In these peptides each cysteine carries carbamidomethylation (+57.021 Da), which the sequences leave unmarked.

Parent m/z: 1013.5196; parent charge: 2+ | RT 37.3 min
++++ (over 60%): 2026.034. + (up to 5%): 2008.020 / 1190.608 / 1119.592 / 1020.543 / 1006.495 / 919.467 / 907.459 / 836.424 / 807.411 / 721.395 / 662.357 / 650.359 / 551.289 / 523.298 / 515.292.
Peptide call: AALASHVADALSGAEFPAATR
Chance of being right: 0.90
Runners-up: none
Mods: none
Theoretical neutral mass: 2025.0280 Da
Precursor error: -1.6 ppm
Taxon: Caulobacter vibrioides
Neutral mass: 2025.025 Da
Order not fixed by the main ion series: A1-H6, G13-E15, P17-R21
Peak labels:
515.292 → y5
523.298 → a6
551.289 → b6
650.359 → b7
662.357 → y6
721.395 → b8
836.424 → b9
907.459 → b10
919.467 → y9
1006.495 → y10
1020.543 → b11
1119.592 → y11
1190.608 → y12
2026.034 → precursor

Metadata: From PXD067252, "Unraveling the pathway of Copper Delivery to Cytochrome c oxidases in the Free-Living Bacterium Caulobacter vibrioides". Biological source: Caulobacter vibrioides NA1000. The sample: strain: NA1000; material: whole cells. Enzymatic digestion was performed using trypsin. Mass spectrometer used: timsTOF Pro.